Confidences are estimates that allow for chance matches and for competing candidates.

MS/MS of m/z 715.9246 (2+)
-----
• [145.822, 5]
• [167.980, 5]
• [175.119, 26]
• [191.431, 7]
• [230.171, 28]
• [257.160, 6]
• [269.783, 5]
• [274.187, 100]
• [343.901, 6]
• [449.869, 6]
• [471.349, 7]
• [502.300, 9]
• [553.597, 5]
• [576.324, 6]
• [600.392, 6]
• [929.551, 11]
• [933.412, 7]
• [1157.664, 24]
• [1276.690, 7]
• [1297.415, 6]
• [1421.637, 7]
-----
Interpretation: K[+229.1629]LETLDLDVR
P(correct): 55%
Alternative assignments: [+229.1629]-KLETLDLDVR, 35%
Species: Homo sapiens; Observed mass: 1429.835 Da
What each peak is, assuming the first: {"y1": 175.12, "intact tag": 230.17, "y2-NH3": 257.16, "y2": 274.19, "b2": 471.35, "y4": 502.30, "b3": 600.39, "b6": 929.55, "b8": 1157.66}

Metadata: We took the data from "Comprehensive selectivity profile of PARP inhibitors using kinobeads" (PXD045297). This one is from Homo sapiens. The enzyme used for digestion was trypsin.